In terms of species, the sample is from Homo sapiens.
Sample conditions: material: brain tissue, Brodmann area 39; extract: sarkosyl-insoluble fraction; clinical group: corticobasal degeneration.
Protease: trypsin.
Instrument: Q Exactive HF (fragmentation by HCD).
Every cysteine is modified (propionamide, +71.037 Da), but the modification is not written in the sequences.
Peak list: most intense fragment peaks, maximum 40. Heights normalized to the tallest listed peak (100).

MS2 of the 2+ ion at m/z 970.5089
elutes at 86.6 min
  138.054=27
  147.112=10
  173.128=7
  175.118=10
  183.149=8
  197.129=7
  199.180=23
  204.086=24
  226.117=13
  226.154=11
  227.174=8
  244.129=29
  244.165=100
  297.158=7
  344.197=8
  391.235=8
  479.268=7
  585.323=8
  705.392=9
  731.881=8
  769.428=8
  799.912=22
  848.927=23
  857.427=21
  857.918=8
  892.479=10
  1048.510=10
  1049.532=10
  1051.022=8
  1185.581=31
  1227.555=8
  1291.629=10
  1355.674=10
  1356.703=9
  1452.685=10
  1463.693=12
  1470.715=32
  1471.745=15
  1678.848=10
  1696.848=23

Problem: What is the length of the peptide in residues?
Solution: The peptide is 17 residues long.

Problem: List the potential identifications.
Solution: IIDKN(+0.98)GIHDLDNISFPK
How sure: near certain, 99%
Not ruled out: none in contention

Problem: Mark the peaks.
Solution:
147.112,y1
199.180,a2
226.154,y2-H2O
227.174,b2
244.129,int(DK)
244.165,y2
391.235,y3
585.323,b5
705.392,y6
731.881,b13²⁺
799.912,y14²⁺
848.927,b15²⁺
857.427,y15²⁺
892.479,b8
1048.510,y9
1185.581,y10
1355.674,y12
1452.685,y13-H2O
1470.715,y13
1678.848,b15-H2O
1696.848,b15

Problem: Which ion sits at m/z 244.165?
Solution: The ion at m/z 244.165 is y2, corresponding to the last 2 residues (PK), charge 1+.

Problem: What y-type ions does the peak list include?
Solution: y1, y2, y3, y6, y9, y10, y12, y13, y14 and y15.